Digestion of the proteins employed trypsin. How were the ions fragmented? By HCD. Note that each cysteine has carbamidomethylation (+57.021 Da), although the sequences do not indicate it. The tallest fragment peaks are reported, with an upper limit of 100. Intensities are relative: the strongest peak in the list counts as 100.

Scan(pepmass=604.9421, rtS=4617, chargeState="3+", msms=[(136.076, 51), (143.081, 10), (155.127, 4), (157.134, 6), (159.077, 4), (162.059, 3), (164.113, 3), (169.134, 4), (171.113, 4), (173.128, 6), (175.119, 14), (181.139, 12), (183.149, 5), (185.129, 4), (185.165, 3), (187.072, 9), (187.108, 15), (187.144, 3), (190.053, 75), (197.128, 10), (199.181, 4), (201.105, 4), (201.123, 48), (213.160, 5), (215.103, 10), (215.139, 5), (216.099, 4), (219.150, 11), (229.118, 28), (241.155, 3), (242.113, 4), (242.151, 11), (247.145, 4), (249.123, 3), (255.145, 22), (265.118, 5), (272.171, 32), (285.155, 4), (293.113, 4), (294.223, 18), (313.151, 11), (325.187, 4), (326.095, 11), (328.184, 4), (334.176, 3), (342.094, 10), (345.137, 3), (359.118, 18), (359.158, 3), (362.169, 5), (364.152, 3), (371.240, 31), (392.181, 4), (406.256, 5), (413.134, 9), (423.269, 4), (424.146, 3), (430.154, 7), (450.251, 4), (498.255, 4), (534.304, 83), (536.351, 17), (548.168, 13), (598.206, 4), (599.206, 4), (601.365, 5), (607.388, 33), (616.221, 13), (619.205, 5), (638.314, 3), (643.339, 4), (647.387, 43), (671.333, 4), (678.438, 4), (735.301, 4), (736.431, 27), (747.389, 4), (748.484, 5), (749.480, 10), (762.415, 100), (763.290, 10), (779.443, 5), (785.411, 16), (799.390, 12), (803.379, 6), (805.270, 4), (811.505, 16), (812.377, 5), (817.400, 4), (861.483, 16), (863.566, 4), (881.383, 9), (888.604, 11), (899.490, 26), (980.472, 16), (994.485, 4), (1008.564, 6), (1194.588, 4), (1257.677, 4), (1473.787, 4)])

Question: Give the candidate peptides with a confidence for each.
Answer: {"[+43.0058]-M[+15.9949]QNDAGEFVDLYVPR": "confident"}

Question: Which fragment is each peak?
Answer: immonium Y = 136.076, y1 = 175.119, y2-17 = 255.145, y2 = 272.171, internal VDL = 328.184, internal FVD = 362.169, y3 = 371.240, internal DLY = 392.181, y4 = 534.304, b4 = 548.168, b5 = 619.205, y5 = 647.387, y6 = 762.415, y14-17^2+ = 803.379, b7 = 805.270, y7 = 861.483